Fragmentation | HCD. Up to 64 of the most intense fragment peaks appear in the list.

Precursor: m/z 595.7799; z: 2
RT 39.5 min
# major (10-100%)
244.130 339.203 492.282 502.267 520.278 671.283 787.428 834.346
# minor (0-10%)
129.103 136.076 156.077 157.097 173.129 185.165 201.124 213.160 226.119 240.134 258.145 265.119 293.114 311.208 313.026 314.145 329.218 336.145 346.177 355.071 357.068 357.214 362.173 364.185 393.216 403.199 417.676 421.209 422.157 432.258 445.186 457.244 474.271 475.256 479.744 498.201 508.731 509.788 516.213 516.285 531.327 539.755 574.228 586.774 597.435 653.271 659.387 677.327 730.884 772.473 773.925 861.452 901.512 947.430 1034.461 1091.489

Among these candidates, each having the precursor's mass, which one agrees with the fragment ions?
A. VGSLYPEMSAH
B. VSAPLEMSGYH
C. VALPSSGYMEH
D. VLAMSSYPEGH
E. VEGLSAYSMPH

Best fit: A

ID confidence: 0.99
Fragment annotation: 671.283 [y_6], 834.346 [y_7], 492.282 [a_5], 502.267 [b_5-H2O], 520.278 [b_5], 339.203 [b_4-H2O], 244.130 [b_3], 421.209 [internal GSLY], 1091.489 [y_10], 136.076 [imm. Y], 329.218 [a_4], 586.774 [prec-H2O++], 508.731 [y_9-H2O++], 357.214 [b_4], 417.676 [y_7++], 947.430 [y_8], 157.097 [b_2], 336.145 [y_6++], 156.077 [y_1], 240.134 [internal GSL-H2O], 445.186 [y_4], 226.119 [b_3-H2O], 1034.461 [y_9], 516.213 [internal PEMSA], 258.145 [internal GSL], 129.103 [a_2], 201.124 [internal SL], 314.145 [y_3], 653.271 [y_6-H2O], 173.129 [internal SL-CO], 346.177 [internal SLY-H2O], 364.185 [internal SLY], 574.228 [y_5]